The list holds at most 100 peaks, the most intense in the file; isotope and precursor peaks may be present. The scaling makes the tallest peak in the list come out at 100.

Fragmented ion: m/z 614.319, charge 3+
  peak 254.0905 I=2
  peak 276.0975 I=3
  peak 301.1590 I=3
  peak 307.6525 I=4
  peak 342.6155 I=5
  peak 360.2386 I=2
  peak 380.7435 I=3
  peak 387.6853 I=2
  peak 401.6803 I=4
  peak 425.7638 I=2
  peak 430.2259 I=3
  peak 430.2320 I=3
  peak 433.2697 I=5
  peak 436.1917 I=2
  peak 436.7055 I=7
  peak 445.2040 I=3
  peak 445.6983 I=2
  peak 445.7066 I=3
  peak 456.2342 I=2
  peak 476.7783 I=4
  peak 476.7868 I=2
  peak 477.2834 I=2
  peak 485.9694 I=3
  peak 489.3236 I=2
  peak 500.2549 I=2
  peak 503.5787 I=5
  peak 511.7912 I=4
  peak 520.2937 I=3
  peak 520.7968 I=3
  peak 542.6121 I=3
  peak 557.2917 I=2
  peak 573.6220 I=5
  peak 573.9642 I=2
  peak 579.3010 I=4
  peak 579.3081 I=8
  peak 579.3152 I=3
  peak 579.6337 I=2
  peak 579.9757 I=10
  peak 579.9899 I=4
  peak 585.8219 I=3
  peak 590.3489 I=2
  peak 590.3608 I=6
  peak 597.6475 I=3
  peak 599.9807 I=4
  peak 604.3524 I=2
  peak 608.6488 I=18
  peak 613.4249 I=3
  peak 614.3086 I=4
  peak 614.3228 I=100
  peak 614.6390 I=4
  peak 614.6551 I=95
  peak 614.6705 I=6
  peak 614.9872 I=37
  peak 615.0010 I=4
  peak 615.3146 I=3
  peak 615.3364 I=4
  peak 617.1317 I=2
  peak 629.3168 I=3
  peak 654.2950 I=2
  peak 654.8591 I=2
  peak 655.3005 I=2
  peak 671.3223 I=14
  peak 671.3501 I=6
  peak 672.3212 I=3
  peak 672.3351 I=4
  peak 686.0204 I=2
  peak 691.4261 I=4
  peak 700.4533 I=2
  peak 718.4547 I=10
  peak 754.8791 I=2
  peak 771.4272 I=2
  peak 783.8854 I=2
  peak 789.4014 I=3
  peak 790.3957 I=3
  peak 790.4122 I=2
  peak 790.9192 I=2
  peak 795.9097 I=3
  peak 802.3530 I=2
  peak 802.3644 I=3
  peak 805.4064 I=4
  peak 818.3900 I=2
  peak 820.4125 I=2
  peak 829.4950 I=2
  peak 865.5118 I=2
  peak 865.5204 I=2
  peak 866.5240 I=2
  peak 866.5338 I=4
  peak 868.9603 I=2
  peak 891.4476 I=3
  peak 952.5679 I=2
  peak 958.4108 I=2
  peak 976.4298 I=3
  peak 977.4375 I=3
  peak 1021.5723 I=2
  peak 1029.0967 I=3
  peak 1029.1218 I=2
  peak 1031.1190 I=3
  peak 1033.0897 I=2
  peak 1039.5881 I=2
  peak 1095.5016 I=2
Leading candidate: RGSQAGGGMSSFKTRVKS - 0.99
Share of listed intensity explained: 66%; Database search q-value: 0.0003; Organism: Mus musculus; Measured neutral mass: 1839.935 Da
Peak identities: parent^3 (614.3228); parent^3 isotope (614.6551); parent^3 2nd isotope (614.9872); parent-NH3^3 (608.6488); b8 (671.3223); y6 (718.4547); y5 (590.3608); y13^2 (671.3501); y7^2 (433.2697); y9-NH3^2 (511.7912); b9^2 (401.6803); y8^2 (476.7783); b7^2 (307.6525); y16-H2O^2 (805.4064); b8 isotope (672.3212); b9 (802.3644); y9^2 isotope (520.7968); b16-NH3^2 (795.9097); y9^2 (520.2937); b3 (301.1590); b10^2 (445.2040); y10^2 (585.8219); b10^2 isotope (445.7066); b11 (976.4298); b15^2 (754.8791); y8 (952.5679); b10-H2O^2 (436.1917); y7 (865.5204); b5 (500.2549); y6-H2O (700.4533); y9-H2O (1021.5723); y4 (489.3236); y7 isotope (866.5240); b11-H2O (958.4108); y8^2 isotope (477.2834); y9 (1039.5881); b8-NH3 (654.2950)

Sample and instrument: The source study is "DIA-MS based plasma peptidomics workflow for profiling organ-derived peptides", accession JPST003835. Sample species: Mus musculus. Experimental condition: material: muscle; extract: endogenous peptide extract. Take into account that no protease digestion was applied to these peptides. The instrument in this experiment was timsTOF HT.